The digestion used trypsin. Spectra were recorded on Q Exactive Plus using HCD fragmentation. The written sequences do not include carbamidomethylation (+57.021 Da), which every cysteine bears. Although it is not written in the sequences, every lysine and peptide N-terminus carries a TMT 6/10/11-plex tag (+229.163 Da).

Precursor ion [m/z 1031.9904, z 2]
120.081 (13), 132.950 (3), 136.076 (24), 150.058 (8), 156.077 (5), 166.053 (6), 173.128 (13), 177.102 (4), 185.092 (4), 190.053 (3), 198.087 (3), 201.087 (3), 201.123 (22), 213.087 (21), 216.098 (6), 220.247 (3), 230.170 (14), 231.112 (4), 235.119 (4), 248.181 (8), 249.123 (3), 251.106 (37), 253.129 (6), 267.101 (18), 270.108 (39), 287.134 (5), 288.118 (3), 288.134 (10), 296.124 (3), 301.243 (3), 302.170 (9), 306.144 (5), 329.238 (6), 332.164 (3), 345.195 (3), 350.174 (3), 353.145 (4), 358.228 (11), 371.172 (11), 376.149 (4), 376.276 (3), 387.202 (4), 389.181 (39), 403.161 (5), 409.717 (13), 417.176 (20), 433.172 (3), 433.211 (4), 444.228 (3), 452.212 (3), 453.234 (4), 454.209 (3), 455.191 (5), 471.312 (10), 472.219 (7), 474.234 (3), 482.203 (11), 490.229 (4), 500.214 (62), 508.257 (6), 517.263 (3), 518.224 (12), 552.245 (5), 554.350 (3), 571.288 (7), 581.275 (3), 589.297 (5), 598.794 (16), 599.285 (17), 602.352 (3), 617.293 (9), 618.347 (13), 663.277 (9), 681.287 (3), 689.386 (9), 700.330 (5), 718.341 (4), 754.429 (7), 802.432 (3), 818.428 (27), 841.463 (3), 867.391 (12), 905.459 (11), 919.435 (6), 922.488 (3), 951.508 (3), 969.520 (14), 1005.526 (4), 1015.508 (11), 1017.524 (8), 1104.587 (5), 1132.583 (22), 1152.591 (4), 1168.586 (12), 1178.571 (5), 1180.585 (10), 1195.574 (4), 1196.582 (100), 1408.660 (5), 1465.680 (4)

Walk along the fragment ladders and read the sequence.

Taking the precursor at m/z 1031.9904 with its charge of 2+, we get a neutral mass of 2061.966 Da.

Beginning at water plus a proton (19.018), read the y ions from the C-terminus:
y1 150.058: +131.040 = M
y2 251.106: +101.048 = T
y3 350.174: +99.068 = V
y(n) 867.391: +517.217 = unidentified residues
From the last y ion to the whole peptide (MH+): 1195.58 = unidentified residues

b series, N-terminal residue first, counted from a proton (1.007):
b1 358.228: +357.221 = Q with the terminal +229.16
b2 471.312: +113.084 = L/I
b3 618.347: +147.035 = M(+15.99)
b4 689.386: +71.039 = A
b5 818.428: +129.042 = E
b6 905.459: +87.031 = S
b8 1196.582: +291.123 = a mass that would fit Q + Y
b10 1408.660: +212.078 = a mass that would fit D + P
b11 1465.680: +57.020 = G

Between the cleavages of b 1465.680 and y 350.174, by the precursor mass: 248.13 = a mass that would fit F + T

Putting the steps together: QLM[Oxidation]AES{291.123}{212.078}G{248.13}VTM. This is not a full sequence. Any L could be I.

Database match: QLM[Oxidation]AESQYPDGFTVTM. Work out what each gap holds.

291.123 = QY (calculated 291.122)
212.078 = PD (calculated 212.080)
248.13 = FT (calculated 248.116)
The peptide's calculated mass is 2061.959 Da.

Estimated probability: 99%
Annotated peaks:
* 150.058 = y1
* 251.106 = y2
* 350.174 = y3
* 867.391 = y8
* 358.228 = b1
* 471.312 = b2
* 618.347 = b3
* 689.386 = b4
* 818.428 = b5
* 905.459 = b6
* 1196.582 = b8
* 1408.660 = b10
* 1465.680 = b11
* 332.164 = y3-H2O
* 433.211 = y4-H2O
* 554.350 = b3-CH4SO
* 754.429 = b5-CH4SO
* 841.463 = b6-CH4SO
* 969.520 = b7-CH4SO
* 1015.508 = b7-H2O
* 1132.583 = b8-CH4SO
* 1178.571 = b8-H2O
* 1168.586 = a8
* 270.108 = internal PDG
* 288.118 = internal AES
* 288.134 = internal GFT-H2O
* 302.170 = internal TVT
* 306.144 = internal GFT
* 376.149 = internal YPD
* 389.181 = internal QYP
* 417.176 = internal PDGF
* 433.172 = internal YPDG
* 518.224 = internal PDGFT
* 617.293 = internal PDGFTV
* 120.081 = immonium F
* 136.076 = immonium Y
* 230.170 = intact tag